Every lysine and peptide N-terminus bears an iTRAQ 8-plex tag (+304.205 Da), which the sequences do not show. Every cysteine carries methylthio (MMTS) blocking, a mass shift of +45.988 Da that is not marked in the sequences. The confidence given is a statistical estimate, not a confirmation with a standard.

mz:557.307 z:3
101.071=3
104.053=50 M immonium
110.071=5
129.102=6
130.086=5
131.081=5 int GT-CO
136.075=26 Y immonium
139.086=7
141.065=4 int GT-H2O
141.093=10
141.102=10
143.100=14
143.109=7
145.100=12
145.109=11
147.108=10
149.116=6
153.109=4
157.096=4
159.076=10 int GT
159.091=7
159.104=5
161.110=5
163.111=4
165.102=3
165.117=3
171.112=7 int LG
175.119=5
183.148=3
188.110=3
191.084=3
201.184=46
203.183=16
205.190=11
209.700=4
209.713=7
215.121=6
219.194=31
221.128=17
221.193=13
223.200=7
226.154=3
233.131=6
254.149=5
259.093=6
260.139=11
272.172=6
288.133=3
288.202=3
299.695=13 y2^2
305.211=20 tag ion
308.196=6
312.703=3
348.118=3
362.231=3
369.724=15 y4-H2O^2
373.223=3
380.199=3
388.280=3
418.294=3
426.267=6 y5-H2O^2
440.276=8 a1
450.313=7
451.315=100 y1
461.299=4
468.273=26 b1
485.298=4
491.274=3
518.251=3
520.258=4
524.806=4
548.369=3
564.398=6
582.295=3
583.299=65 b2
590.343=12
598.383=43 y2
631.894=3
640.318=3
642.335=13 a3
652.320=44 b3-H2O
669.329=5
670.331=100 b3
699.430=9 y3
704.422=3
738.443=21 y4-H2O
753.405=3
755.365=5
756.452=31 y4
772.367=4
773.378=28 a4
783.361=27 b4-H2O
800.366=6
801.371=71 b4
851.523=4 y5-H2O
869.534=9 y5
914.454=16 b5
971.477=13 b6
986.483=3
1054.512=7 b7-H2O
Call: YDSMLGTFK
Estimated probability: 99%
Modifications: only the fixed ones
Chemical formula: C62[13C]14H120N16[15N]2O21S
Matched intensity: 63%
Cleavages seen: 8 of 8
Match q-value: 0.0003
Precursor neutral mass: 1668.899 Da

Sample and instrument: The material is from Triticum aestivum. Sample conditions: strain: near-isogenic line pair qDSI.4B.1-8; material: flag leaf; time: 7 days after anthesis; fraction: 8. Enzyme used for proteolysis: trypsin. These spectra were measured on Q Exactive HF.